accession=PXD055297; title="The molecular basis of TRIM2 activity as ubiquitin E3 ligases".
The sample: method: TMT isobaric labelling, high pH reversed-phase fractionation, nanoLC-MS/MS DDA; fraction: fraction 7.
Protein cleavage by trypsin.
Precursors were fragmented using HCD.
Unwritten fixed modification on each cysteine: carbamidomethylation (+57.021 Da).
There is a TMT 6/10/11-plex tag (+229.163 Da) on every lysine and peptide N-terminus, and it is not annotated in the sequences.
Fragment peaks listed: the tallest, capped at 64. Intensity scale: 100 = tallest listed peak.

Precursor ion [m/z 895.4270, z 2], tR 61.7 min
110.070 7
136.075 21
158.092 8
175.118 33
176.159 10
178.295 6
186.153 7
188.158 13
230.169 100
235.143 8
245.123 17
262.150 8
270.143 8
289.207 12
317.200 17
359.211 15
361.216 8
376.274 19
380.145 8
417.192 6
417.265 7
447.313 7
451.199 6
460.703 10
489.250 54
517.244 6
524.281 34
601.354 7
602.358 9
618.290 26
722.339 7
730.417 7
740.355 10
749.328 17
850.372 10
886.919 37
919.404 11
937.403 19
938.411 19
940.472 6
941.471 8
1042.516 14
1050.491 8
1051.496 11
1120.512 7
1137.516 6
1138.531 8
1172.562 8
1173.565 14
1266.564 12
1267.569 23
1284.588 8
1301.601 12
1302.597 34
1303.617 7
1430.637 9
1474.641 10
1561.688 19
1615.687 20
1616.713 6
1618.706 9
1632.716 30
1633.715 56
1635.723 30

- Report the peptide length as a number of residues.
  A total of 14 residues.

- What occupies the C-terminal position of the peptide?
  Arginine (R).

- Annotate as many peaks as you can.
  {"y1 +R": 175.12, "y2 +S": 262.15, "y3 +V": 361.22, "y4 +Y": 524.28, "y6 +SE": 740.36, "y8 +SL": 940.47, "y10 +MT": 1172.56, "y11 +E": 1301.60, "b1 +S": 317.20, "b3 +GD": 489.25, "b4 +E": 618.29, "b5 +M": 749.33, "b6 +T": 850.37, "b7 +S": 937.40, "b8 +L": 1050.49, "b9 +S": 1137.52, "b10 +E": 1266.56, "y1-NH3": 158.09, "y2-NH3": 245.12, "y6-H2O": 722.34, "y11-NH3": 1284.59, "b7-H2O": 919.40, "a1": 289.21, "precursor-NH3²⁺": 886.92, "internal SEY": 380.15, "immonium Y": 136.08, "tag ion": 230.17, "b7 isotope": 938.41}

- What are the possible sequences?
  SGDEMTSLSEYVSR - almost certain

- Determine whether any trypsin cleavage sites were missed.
  No site was missed.

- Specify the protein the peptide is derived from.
  Heat shock protein HSP 90-beta (HSP90AB1, P08238, Homo sapiens), residues 462 to 475 (not unique: other genes encoding it, 1).

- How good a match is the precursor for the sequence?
  The deviation from the calculated m/z of 895.4274 is -0.5 ppm.

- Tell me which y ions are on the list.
  y1, y2, y3, y4, y6, y8, y10 and y11.